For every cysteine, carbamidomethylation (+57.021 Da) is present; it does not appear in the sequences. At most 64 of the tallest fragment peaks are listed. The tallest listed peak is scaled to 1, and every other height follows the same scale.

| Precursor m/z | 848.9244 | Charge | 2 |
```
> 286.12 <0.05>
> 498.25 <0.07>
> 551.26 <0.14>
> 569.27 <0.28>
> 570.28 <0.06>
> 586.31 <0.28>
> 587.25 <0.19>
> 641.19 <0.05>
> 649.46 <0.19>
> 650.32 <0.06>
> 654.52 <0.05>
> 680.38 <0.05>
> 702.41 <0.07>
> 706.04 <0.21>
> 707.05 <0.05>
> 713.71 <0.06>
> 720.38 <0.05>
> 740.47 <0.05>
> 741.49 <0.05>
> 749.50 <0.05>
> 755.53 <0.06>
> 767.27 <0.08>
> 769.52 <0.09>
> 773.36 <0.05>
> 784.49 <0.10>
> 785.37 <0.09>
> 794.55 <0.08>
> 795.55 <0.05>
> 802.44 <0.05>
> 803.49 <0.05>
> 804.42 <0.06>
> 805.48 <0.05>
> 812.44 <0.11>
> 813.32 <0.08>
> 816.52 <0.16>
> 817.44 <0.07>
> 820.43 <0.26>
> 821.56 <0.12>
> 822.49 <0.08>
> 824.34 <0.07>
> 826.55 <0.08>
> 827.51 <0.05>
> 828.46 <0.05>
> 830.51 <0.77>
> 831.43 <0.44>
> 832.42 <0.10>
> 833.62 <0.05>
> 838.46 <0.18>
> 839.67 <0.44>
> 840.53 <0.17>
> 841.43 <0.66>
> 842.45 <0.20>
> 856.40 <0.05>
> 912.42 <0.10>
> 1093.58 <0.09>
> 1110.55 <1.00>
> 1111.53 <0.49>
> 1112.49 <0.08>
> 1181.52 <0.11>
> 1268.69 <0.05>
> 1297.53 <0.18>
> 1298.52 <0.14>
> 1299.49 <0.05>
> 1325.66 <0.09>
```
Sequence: GAAATGSAPTAPGTPWQR [99%]
Mods: none | Elemental formula: C73H113N23O24 | Theoretical neutral mass: 1695.8329 Da | Bonds covered: 9 of 17 | Neutral mass: 1695.834 Da | Termini: one end was not made by the enzyme | Order not fixed by the main ion series: A4-T5, P9-T10, P12-T14, P15-R18
Matched peaks:
286.12,y2-NH3
498.25,b7-H2O
569.27,b8-H2O or y4-NH3
586.31,y4
587.25,b8
749.50,y15^2+
767.27,b10-H2O
820.43,y17^2+
824.34,y7-NH3
828.46,a11
838.46,b11-H2O
839.67,p-H2O^2+
841.43,y7
842.45,y7 iso1
856.40,b11
912.42,y8
1093.58,b14-H2O or y10-NH3
1110.55,y10
1181.52,y11
1268.69,y12
1325.66,y13

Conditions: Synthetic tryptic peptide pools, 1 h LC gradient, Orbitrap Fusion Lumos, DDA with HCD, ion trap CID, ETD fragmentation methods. The sample: run type: standard; material: synthetic tryptic peptide pool. The spectra were recorded with CID fragmentation. Fragment tolerance: 0.5 m/z. Source: synthetic peptides.